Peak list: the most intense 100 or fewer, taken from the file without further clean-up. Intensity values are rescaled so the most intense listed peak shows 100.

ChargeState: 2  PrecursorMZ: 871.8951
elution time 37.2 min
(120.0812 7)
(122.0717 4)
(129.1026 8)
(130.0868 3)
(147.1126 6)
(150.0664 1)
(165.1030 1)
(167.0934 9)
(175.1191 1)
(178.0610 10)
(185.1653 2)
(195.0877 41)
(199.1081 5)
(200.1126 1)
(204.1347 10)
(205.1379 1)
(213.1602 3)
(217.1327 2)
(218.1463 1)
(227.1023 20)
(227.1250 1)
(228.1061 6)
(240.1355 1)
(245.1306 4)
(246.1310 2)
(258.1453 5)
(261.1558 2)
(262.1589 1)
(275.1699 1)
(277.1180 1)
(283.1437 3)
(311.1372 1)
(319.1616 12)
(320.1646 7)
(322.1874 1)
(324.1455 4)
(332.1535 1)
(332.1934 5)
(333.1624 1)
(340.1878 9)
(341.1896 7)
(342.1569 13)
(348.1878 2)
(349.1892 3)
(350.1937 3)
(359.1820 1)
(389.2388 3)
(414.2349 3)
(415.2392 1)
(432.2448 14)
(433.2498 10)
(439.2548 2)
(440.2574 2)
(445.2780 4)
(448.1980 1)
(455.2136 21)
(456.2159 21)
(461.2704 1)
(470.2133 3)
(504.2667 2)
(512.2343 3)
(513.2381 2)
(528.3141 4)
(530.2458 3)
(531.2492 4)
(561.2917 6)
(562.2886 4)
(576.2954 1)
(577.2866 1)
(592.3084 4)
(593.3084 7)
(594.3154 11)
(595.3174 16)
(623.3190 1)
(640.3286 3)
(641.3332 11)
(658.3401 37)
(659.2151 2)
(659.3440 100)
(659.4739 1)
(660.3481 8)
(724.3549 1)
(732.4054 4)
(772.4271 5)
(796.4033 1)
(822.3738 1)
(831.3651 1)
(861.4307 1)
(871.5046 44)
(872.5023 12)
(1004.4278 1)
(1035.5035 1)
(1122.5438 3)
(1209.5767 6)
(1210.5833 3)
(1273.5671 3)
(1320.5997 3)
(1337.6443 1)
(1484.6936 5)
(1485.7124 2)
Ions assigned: 120.08: imm F, 129.10: y1-H2O, 130.09: y1-NH3, 147.11: y1, 167.09: a2, 195.09: b2, 258.15: y2-NH3, 275.17: y2, 324.15: b3-H2O, 332.19: y3, 342.16: b3, 445.28: y4, 470.21: b4, 528.31: y5-CH4SO, 592.31: y5, 732.41: y7-CH4SO, 796.40: y7, 1035.50: y10-CH4SO, 1122.54: y11-CH4SO, 1209.58: y12-CH4SO, 1210.58: y12-CH4SO isotope, 1273.57: y12, 1484.69: y14-CH4SO
First choice: GHFQSSSSEGFM(+15.99)LGQK
Estimated probability: 0.99
Molecular formula: C74H111N21O26S | Calculated mass: 1741.7730 Da | Mass error: +1.5 ppm | Cleavages seen: 9 of 15 | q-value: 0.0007 | Neutral mass: 1741.776 Da | Residues the ladder does not order: G1-H2, S5-E9, G10-F11

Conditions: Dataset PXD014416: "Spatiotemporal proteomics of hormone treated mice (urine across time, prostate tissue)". The sample was taken from Mus musculus. Sample details: material: prostate; treatment: untreated; time: 8 weeks. Proteins were cut into peptides with trypsin. The mass spectrometer used was Q Exactive, with HCD as the fragmentation method.